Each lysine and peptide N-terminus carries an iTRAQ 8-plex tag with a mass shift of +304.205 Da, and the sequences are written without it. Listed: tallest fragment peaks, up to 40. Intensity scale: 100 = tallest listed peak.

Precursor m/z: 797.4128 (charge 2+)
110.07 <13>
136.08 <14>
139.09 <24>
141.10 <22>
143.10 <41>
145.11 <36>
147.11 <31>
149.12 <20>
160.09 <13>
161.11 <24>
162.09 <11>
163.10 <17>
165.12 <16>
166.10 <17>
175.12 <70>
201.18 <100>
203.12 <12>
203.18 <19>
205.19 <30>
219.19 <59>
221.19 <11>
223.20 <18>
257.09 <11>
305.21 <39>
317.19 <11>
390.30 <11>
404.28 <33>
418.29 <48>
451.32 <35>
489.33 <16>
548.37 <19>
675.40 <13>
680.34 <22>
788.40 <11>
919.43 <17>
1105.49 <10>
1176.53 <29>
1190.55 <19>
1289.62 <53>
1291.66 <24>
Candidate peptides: {"LAADMAAAEEAAR": 0.99}
Modifications: only the fixed ones
Error: -1.5 ppm
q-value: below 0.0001
Protein match: SWI/SNF-related matrix-associated actin-dependent regulator of chromatin subfamily E member 1 (A0A3Q1GRT5)
Precursor neutral mass: 1592.811 Da
Fragment assignments:
ion	m/z
y1	175.12
y3	317.19
a1	390.30
b1	418.29
b2	489.33
b4	675.40
y8	788.40
y9	919.43
y11	1105.49
y12	1176.53

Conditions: Biological source: Acanthochromis polyacanthus. Whole brain proteins from AllPrep flow-through, acetone precipitated, urea lysis, trypsin digestion, Sep-Pak desalting, iTRAQ 8-plex labelling of pooled samples, SCX fractionation into 15 fractions, nanoLC-MS/MS on Q Exactive HF, positive mode, top-10 HCD, three technical replicates. Recorded for this sample: material: whole brain; time: juvenile, 5 weeks old; extract: protein, tryptic peptides, SCX fractionated; mixed channels: control and elevated CO2 (short-term, long-term, inter-generational) for sensitive and tolerant parental phenotypes. The digestion used trypsin. The instrument was Q Exactive HF.